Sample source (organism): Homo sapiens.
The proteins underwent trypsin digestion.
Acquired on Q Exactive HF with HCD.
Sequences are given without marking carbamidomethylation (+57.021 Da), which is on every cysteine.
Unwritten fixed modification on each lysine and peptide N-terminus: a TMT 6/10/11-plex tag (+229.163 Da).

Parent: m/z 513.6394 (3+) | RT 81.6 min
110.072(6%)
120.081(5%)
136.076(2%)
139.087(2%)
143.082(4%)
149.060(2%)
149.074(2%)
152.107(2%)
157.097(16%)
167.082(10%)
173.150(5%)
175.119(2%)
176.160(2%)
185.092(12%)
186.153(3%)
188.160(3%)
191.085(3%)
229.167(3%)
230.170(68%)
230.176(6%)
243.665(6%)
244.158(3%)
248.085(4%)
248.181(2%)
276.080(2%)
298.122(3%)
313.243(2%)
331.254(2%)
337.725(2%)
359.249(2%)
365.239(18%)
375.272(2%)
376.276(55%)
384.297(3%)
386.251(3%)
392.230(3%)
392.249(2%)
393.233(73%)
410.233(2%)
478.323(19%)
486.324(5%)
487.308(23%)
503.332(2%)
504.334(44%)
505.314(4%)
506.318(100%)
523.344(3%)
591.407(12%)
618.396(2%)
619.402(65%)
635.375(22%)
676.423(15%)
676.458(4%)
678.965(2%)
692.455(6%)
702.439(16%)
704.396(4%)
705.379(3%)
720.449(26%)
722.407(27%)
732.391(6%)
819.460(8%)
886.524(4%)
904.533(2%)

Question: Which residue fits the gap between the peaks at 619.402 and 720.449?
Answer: The gap amounts to 101.047; the matching residue is threonine (T) at residue mass 101.048.

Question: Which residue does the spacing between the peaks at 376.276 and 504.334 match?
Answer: The gap equals 128.058 and corresponds to glutamine (Q), which has a residue mass of 128.059.

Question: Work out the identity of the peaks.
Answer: 506.318 (b2), 393.233 (b1), 230.170 (whole tag), 619.402 (b3), 376.276 (y1), 504.334 (y2), 722.407 (y4), 720.449 (b4), 487.308 (y2-NH3), 635.375 (y3), 478.323 (a2), 365.239 (a1), 157.097 (int(PS-CO)), 702.439 (b4-H2O), 185.092 (int(PS)), 591.407 (a3), 167.082 (int(PS-H2O)), 819.460 (y5), 692.455 (a4), 486.324 (y2-H2O), 886.524 (b6-H2O), 704.396 (y4-H2O), 244.158 (y2-NH3^2), 705.379 (y4-NH3), 904.533 (b6), 136.076 (Imm-Y), 359.249 (y1-NH3), 410.233 (y5^2)

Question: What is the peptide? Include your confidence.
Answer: YLLTPSMQK
Est. probability: 99%

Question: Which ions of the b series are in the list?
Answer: b1, b2, b3, b4 and b6.

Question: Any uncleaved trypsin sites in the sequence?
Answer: Count: 0.